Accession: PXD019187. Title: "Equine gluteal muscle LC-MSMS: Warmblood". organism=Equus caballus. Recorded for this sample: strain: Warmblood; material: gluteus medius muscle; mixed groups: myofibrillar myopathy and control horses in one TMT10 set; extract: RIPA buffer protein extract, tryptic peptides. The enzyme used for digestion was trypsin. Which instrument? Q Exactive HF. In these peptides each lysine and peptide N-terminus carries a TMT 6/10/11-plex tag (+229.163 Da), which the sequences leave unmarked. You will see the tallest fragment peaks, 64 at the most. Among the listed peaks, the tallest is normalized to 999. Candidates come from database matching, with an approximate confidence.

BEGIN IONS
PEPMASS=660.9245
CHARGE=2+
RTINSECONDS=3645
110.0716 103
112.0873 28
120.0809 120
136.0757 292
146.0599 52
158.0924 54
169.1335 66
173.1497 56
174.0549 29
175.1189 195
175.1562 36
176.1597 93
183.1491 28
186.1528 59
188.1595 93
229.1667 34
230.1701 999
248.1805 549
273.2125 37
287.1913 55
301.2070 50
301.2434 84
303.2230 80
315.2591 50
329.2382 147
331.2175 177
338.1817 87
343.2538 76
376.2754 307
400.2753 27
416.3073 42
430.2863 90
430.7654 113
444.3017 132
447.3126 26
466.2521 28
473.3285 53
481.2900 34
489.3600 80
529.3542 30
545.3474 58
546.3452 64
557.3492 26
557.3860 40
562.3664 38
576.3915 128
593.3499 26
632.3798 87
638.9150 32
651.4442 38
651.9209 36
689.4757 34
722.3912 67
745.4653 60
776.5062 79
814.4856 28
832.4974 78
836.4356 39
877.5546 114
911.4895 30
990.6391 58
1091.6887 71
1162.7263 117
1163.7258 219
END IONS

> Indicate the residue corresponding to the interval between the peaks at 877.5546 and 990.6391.
The gap amounts to 113.0845; the matching residue is leucine or isoleucine (L/I) at residue mass 113.0841.

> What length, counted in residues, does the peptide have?
It has 8 residues.

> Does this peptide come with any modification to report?
No, nothing to report.

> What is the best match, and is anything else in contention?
{"TITSLSIK": "99%"}

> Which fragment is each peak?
{"y(1)+": 376.2754, "y(2)+": 489.3600, "y(3)+": 576.3915, "y(4)+": 689.4757, "y(5)+": 776.5062, "y(6)+": 877.5546, "y(7)+": 990.6391, "b(1)+": 331.2175, "b(2)+": 444.3017, "b(3)+": 545.3474, "b(4)+": 632.3798, "b(5)+": 745.4653, "b(6)+": 832.4974, "y(6)-NH3++": 430.7654, "b(6)-H2O+": 814.4856, "a(1)+": 303.2230, "a(2)+": 416.3073, "parent-H2O++": 651.9209, "whole tag": 230.1701}
Further peaks fit a co-eluting peptide: VTYENAYGQFIGPHR [z=3] - y(1)+ 175.1189, b(2)+ 430.2863, y(4)+ 466.2521, b(3)+ 593.3499, b(4)+ 722.3912, b(5)+ 836.4356, y(8)+ 911.4895